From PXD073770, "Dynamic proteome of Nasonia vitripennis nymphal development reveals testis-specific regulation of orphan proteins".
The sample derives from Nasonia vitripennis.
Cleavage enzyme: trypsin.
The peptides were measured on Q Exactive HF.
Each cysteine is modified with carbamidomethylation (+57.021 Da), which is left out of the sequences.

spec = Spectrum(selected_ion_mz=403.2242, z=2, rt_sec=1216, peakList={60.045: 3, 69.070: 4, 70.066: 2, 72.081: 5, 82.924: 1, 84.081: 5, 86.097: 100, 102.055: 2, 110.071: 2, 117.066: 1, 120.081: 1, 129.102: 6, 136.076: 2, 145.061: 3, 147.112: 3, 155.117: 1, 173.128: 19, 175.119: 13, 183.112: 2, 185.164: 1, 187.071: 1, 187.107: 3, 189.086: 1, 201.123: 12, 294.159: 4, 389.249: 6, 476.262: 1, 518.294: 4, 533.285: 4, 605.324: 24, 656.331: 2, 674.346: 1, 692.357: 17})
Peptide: ISSETLR
Match probability: 0.99
Calculated mass: 804.4341 Da | Error: -0.4 ppm | Backbone bonds with an ion: 5 of 6 | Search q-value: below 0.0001 | Protein: Cytochrome b-c1 complex subunit 2, mitochondrial (100124277, A0A7M6UFT2) | Precursor neutral mass: 804.434 Da
Fragment matches:
86.097  L/I immonium
605.324  y5
173.128  a2
692.357  y6
175.119  y1
201.123  b2
389.249  y3
294.159  y5-H2O(2+)
518.294  y4
60.045  S immonium
102.055  E immonium
183.112  b2-H2O
674.346  y6-H2O